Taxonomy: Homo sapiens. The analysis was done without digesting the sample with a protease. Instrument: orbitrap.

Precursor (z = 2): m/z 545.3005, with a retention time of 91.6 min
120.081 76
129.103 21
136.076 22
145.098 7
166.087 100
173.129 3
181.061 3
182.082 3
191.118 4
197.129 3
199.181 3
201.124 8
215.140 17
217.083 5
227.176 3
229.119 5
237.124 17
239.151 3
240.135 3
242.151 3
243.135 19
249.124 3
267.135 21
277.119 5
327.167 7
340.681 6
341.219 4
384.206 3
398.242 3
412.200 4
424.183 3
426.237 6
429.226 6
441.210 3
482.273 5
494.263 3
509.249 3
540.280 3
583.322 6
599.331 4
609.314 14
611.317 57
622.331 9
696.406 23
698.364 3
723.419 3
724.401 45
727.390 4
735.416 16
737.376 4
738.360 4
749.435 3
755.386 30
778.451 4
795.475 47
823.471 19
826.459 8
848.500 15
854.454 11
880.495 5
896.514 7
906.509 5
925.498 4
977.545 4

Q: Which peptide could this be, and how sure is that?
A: RPVEEIVTF [high, 99%]

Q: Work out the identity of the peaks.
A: imm. F (120.081), y1 (166.087), int. VT-28 (173.129), int. PV (197.129), int. VT (201.124), int. EI-28 (215.140), int. VE (229.119), int. EI (243.135), y2-18 (249.124), y2 (267.135), b4 (482.273), a5 (583.322), b5 (611.317), a6 (696.406), b6 (724.401), y6 (737.376), a7 (795.475), b7 (823.471), b8-18 (906.509)